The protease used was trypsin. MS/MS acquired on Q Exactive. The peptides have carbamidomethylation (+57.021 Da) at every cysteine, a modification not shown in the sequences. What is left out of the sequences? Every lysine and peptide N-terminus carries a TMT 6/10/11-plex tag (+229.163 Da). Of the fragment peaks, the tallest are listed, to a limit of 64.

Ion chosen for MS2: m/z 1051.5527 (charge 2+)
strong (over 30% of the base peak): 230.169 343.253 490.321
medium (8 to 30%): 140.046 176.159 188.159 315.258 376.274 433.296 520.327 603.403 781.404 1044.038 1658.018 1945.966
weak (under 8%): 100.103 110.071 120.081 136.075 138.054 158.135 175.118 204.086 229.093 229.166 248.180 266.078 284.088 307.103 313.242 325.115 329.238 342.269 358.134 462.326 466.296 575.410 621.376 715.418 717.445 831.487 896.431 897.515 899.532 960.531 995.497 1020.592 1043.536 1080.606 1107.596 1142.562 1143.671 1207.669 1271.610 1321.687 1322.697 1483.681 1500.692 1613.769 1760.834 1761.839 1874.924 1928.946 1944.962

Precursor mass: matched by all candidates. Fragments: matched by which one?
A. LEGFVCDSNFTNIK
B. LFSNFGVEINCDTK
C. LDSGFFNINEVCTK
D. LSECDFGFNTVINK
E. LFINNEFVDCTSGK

Option E, LFINNEFVDCTSGK. Matched fragment ions of the b and y series: 4 for A, 3 for B, 2 for C, 4 for D and 17 for E.

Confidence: 99%
Fragment assignments: 120.08 = immonium F; 229.09 = int NN; 230.17 = whole tag; 315.26 = a1; 343.25 = b1; 358.13 = int NNE; 376.27 = y1; 433.30 = y2; 462.33 = a2; 490.32 = b2; 520.33 = y3; 575.41 = a3; 603.40 = b3; 621.38 = y4; 717.45 = b4; 781.40 = y5; 831.49 = b5; 896.43 = y6; 960.53 = b6; 995.50 = y7; 1107.60 = b7; 1142.56 = y8; 1271.61 = y9; 1321.69 = b9